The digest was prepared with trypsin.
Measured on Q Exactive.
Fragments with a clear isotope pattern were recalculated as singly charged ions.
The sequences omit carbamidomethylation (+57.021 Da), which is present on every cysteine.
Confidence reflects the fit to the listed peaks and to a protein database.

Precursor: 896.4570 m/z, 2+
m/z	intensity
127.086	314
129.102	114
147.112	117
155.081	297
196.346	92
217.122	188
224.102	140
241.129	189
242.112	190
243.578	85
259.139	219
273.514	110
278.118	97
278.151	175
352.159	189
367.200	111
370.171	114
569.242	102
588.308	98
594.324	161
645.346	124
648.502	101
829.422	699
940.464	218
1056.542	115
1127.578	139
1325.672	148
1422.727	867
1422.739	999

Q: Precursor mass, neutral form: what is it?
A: Neutral mass = 2 × (m/z − 1.00728) = 1790.899 Da.

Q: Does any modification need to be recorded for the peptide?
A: No.

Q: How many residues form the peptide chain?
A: Residues: 18.

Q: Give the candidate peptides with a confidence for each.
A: GPSQPPTAVQPSGPVNMK (prob. 99%)

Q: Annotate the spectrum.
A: 1422.739 is y14, 829.422 is y8, 127.086 is a2, 155.081 is b2, 940.464 is y9-NH3, 242.112 is b3, 352.159 is b4-H2O, 278.151 is y2, 594.324 is int PPTAVQ, 1325.672 is y13, 224.102 is b3-H2O, 1127.578 is y11, 645.346 is y6, 147.112 is y1, 1056.542 is y10, 129.102 is y1-H2O, 370.171 is b4, 588.308 is y5

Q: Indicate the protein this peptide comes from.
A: A-kinase anchor protein 2 (Akap2, Q5U301), residues 665 to 682; it is shared, with other genes numbering 2.